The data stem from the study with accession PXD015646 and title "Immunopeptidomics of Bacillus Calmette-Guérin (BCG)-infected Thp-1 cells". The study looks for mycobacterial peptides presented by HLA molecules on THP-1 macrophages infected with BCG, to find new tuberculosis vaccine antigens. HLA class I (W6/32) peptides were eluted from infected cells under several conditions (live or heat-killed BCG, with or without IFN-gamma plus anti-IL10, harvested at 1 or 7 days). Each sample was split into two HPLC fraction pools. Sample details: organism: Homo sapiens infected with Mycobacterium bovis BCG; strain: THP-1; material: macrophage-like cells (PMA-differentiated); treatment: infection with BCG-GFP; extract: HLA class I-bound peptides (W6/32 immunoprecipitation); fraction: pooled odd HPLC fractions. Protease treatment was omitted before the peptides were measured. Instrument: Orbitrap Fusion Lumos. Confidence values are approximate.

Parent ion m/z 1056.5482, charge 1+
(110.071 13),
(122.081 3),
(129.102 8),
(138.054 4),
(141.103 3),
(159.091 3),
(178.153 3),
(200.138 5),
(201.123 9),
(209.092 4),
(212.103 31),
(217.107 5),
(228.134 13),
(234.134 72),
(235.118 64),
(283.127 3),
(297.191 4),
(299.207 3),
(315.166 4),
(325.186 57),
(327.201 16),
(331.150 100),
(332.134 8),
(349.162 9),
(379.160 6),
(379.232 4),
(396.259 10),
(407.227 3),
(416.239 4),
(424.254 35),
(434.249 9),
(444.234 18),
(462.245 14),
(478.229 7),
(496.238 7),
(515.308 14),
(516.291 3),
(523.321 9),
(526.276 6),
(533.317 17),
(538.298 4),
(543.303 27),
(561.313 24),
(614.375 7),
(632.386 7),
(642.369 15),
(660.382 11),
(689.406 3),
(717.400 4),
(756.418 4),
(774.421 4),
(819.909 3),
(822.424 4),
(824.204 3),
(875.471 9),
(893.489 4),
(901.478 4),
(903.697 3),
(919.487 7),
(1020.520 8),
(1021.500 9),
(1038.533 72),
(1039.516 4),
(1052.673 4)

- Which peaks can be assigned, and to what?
  1038.533 = parent-H2O | 235.118 = b2 | 325.186 = int PNL | 424.254 = int PNLV | 543.303 = b5-H2O | 561.313 = b5 | 533.317 = a5 | 327.201 = int NLV | 642.369 = b6-H2O | 462.245 = b4 | 110.071 = H immonium | 660.382 = b6 | 434.249 = a4 | 875.471 = b9 | 523.321 = int PNLVV | 349.162 = b3 | 496.238 = y5 | 632.386 = a6 | 478.229 = y5-H2O | 919.487 = y9 | 379.160 = y4-H2O | 1039.516 = parent-NH3 | 315.166 = int VGGT | 774.421 = b8 | 717.400 = b7 | 822.424 = y8 | 901.478 = y9-H2O | 756.418 = b8-H2O | 689.406 = a7 | 283.127 = y2

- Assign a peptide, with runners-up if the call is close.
  HPNLVVGGTY (0.99)

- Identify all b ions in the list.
  b2, b3, b4, b5, b6, b7, b8 and b9.

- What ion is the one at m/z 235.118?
  m/z 235.118 = b2; the first 2 residues (HP), charge 1+.

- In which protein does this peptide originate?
  Cytoplasmic dynein 1 intermediate chain 2 (DYNC1I2, Q13409, Homo sapiens), residues 344 to 353; the same sequence is also encoded elsewhere (other genes: 1).